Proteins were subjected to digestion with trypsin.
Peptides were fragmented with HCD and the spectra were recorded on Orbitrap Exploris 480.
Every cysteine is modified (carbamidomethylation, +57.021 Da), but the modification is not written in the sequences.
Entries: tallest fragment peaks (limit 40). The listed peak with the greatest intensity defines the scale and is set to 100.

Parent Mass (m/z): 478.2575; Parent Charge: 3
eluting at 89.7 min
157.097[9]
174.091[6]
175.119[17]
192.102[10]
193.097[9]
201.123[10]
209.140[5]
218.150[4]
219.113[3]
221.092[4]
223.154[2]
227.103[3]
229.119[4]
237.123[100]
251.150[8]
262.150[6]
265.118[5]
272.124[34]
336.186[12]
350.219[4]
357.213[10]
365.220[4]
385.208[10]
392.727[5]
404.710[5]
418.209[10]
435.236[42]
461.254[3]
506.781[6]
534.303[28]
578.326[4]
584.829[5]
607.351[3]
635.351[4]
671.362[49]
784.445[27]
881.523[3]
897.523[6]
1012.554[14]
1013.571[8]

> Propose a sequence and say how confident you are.
TYGVDILHVPYR (confidence 99%)

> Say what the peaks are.
  157.097 int GV
  175.119 y1
  193.097 int YG-CO
  201.123 int DI-CO
  221.092 int YG
  223.154 int LH-CO
  229.119 int DI
  237.123 a2
  251.150 int LH
  265.118 b2
  272.124 int GVD
  336.186 y5 2+
  350.219 int LHV
  385.208 int GVDI
  392.727 y6 2+
  418.209 y3-NH3
  435.236 y3
  506.781 y8 2+
  534.303 y4
  584.829 y10 2+
  671.362 y5
  784.445 y6
  897.523 y7
  1012.554 y8

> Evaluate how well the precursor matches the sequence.
Calculated m/z 478.2576 implies an error of -0.3 ppm.

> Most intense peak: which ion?
mz=237.123; ion=a2; description=the first 2 residues (TY), charge 1+, minus CO

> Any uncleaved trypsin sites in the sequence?
No site was missed.